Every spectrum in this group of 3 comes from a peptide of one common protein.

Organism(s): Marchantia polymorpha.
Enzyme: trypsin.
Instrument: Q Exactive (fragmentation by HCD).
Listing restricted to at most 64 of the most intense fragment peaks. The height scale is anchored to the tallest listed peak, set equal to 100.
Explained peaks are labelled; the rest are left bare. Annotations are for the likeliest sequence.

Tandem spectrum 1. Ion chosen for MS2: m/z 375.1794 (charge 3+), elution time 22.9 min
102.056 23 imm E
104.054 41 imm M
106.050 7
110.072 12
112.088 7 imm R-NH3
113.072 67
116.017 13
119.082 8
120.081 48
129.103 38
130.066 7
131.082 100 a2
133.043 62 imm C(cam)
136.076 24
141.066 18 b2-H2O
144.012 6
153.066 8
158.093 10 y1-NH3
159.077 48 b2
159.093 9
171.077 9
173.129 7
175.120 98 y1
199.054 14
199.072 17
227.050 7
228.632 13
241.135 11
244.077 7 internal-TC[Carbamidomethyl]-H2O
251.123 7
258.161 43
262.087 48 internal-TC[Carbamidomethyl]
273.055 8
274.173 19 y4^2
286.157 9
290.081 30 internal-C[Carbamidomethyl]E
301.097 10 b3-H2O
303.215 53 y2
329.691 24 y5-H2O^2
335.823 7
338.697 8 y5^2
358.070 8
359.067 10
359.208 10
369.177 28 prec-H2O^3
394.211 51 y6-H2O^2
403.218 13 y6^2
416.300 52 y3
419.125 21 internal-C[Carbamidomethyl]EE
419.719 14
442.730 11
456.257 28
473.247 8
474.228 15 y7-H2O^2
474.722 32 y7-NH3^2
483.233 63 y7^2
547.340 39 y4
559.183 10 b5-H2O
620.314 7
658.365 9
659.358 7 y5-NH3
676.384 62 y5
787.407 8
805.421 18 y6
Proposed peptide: GTC[Carbamidomethyl]EEMLKR [0.99]

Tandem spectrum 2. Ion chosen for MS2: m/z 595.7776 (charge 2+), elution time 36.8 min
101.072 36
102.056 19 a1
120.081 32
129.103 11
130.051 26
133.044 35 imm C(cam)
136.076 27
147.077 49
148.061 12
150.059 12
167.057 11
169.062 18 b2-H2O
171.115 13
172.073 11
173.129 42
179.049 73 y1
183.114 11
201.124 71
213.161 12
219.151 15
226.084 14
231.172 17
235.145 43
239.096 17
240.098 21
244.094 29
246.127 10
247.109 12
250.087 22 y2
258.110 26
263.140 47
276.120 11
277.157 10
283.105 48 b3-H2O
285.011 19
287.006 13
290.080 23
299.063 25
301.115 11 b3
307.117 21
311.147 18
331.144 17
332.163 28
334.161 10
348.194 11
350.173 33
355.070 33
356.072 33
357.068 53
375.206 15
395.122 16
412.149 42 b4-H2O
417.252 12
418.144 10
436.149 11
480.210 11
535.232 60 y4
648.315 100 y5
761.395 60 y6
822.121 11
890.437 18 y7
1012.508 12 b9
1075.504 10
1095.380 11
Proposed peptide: EGNEIIREAC[Carbamidomethyl] [0.99]

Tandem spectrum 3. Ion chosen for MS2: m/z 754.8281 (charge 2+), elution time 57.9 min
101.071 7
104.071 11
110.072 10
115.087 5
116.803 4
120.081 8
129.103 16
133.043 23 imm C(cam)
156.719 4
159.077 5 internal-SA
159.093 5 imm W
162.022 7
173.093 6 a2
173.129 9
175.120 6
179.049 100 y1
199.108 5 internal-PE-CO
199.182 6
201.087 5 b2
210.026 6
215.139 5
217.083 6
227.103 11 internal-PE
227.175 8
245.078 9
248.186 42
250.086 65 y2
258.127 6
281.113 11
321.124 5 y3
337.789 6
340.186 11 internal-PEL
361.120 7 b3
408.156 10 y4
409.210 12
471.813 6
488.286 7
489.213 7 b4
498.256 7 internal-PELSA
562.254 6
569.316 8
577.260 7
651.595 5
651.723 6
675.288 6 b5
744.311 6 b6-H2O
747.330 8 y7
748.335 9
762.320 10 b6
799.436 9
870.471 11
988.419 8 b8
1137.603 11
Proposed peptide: EAC[Carbamidomethyl]KWSPELSAAC[Carbamidomethyl] [0.99]

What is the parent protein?
Ribulose bisphosphate carboxylase large chain (rbcL, P06292).

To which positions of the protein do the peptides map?
GTCEEMLKR (245-253), EGNEIIREAC (440-449), EACKWSPELSAAC (447-459).

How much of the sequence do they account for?
Residue count: 29 covered of 475 total (6%).